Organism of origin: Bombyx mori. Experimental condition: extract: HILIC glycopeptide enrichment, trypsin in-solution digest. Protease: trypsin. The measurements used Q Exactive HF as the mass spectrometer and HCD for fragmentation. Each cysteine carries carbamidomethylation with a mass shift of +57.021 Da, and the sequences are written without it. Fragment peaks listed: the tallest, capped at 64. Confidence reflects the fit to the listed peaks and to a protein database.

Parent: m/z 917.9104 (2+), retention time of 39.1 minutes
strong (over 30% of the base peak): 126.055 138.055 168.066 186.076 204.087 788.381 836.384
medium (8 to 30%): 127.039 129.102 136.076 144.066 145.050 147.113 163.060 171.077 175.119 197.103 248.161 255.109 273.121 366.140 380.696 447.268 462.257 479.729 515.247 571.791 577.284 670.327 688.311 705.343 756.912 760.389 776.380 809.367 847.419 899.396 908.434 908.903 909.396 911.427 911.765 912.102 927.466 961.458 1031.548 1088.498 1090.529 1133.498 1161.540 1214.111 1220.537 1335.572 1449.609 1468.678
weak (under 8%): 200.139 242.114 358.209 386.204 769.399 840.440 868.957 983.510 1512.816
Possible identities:
- GTNLNDSGDNAAQN(deam)DVTK (very high)
Explained intensity: 24% | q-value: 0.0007 | Residues the ladder does not order: G1-N3, G8-D9, D15-V16
Ion assignments:
129.102	y1-H2O
147.113	y1
248.161	y2
255.109	b3-H2O
273.121	b3
358.209	a4
386.204	b4
462.257	y4
577.284	y5
688.311	y6-NH3
705.343	y6
776.380	y7
847.419	y8
908.903	precursor-H2O^2
909.396	precursor-NH3^2
961.458	y9
1133.498	y11
1220.537	y12
1335.572	y13
1449.609	y14